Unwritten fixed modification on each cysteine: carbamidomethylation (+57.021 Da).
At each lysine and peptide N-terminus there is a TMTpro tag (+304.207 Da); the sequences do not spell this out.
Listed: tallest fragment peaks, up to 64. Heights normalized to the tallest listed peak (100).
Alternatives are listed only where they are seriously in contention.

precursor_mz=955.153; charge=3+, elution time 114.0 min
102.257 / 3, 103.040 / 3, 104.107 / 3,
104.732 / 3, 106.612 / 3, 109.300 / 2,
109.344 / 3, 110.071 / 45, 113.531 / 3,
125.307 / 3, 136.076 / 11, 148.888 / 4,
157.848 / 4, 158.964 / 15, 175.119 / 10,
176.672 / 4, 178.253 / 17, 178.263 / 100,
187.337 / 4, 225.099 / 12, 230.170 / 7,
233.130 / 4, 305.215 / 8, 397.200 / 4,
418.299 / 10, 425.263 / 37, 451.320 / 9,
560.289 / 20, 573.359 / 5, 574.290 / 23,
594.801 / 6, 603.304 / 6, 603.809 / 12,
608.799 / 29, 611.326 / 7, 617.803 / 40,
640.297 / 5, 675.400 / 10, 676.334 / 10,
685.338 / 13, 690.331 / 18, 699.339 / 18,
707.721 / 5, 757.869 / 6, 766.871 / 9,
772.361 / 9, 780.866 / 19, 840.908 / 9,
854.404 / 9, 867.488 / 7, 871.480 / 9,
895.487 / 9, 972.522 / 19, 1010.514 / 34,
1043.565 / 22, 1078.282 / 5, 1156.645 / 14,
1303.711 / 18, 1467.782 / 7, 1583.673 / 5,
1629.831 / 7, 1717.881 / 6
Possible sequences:
- LQEGYDHSYYFIATFIADHIR (firm, 99%)
Modifications: only the fixed ones; Molecular formula: C128[13C]7H192N30[15N]2O37; Calculated monoisotopic mass: 2862.4302 Da; Matched intensity: 58%; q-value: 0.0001; From protein: S-formylglutathione hydrolase (Esd, Q9R0P3); Organism: Mus musculus; Order not fixed by the main ion series: Q2-E3, G4-Y5, F15-I16, A17-D18, H19-I20
Ions assigned: 110.071 -> imm H, 136.076 -> imm Y, 175.119 -> y1, 225.099 -> internal-HS, 305.215 -> cleaved tag, 418.299 -> b1, 425.263 -> y3, 574.290 -> b7^2, 608.799 -> b8-18^2, 611.326 -> y5, 617.803 -> b8^2, 675.400 -> b3, 690.331 -> b9-18^2, 699.339 -> b9^2, 772.361 -> b10-17^2, 780.866 -> b10^2, 854.404 -> b11^2, 867.488 -> a5, 871.480 -> y7, 895.487 -> b5, 972.522 -> y8, 1010.514 -> b6, 1043.565 -> y9, 1156.645 -> y10, 1303.711 -> y11, 1629.831 -> y13

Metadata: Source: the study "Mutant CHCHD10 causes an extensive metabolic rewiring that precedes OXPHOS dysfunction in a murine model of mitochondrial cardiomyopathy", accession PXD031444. Species sampled: Mus musculus. Recorded for this sample: material: heart. Enzymatic digestion was performed using trypsin. Note that the data were acquired on Orbitrap Fusion Lumos with HCD fragmentation.